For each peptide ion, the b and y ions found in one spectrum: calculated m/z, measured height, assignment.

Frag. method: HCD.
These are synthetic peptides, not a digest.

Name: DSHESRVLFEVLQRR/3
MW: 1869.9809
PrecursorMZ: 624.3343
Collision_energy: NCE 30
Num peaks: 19
175.119 727 y1
286.685 91 y4^2
336.219 999 y5^2
340.125 182 b3
356.654 91 b6^2
406.188 136 b7^2
459.279 91 y3
462.730 227 b8^2
469.168 136 b4
474.275 45 y7^2
536.265 136 b9^2
572.363 91 y4
600.786 409 b10^2
650.320 136 b11^2
701.917 272 y11^2
766.439 136 y12^2
834.968 45 y13^2
848.942 363 b14^2
1200.564 136 b10

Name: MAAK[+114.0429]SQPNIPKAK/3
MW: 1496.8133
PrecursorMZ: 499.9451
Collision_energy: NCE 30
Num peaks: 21
147.113 180 y1
203.085 200 b2
218.150 90 y2
258.634 30 b4^2
274.122 70 b3
384.242 340 y7^2
414.705 30 b7^2
443.298 999 y4
471.727 30 b8^2
516.260 100 b4
556.382 100 y5
603.292 50 b5
612.857 100 y10^2
648.375 270 y11^2
670.425 120 y6
676.361 40 b12^2
683.894 350 y12^2
731.350 160 b6
767.477 659 y7
942.446 90 b8
982.568 130 y9

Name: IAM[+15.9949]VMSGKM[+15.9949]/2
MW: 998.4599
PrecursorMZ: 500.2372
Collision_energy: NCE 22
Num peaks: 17
166.053 330 y1
185.128 470 b2
294.148 70 y2
332.164 679 b3
351.170 190 y3
408.177 869 y7^2
431.232 310 b4
438.202 569 y4
443.695 519 y8^2
562.273 190 b5
569.242 999 y5
649.305 60 b6
668.311 929 y6
706.326 40 b7
815.346 699 y7
834.421 150 b8
886.383 450 y8

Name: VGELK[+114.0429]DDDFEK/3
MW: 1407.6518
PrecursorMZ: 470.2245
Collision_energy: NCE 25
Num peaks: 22
147.113 100 y1
157.097 150 b2
276.155 50 y2
286.140 150 b3
321.184 30 b5^2
378.698 20 b6^2
384.656 10 y6^2
399.224 60 b4
423.224 130 y3
436.211 20 b7^2
505.725 240 y7^2
538.251 140 y4
562.267 400 y8^2
626.788 440 y9^2
631.780 10 b10^2
641.362 20 b5
653.278 190 y5
655.299 999 y10^2
768.305 529 y6
986.443 10 b8
1010.443 150 y7
1123.527 30 y8

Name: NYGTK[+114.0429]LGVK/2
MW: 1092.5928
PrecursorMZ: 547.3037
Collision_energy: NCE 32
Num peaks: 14
147.113 120 y1
246.181 20 y2
278.114 140 b2
303.203 140 y3
335.135 30 b3
380.240 30 y6^2
408.751 30 y7^2
416.287 150 y4
490.282 210 y8^2
658.425 110 y5
759.472 190 y6
791.405 10 b6
816.494 999 y7
979.557 70 y8

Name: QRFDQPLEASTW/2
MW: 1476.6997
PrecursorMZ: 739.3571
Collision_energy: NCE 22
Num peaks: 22
205.097 762 y1
285.167 66 b2
306.145 999 y2
386.690 53 b6^2
393.177 263 y3
443.233 92 b7^2
464.214 315 y4
507.754 473 b8^2
543.272 657 b9^2
547.262 158 b4
586.788 223 b10^2
593.257 197 y5
637.312 302 b11^2
675.321 959 b5
803.393 644 y7
885.458 539 b7
931.452 66 y8
1014.500 907 b8
1085.537 907 b9
1172.569 868 b10
1193.547 39 y10
1273.617 539 b11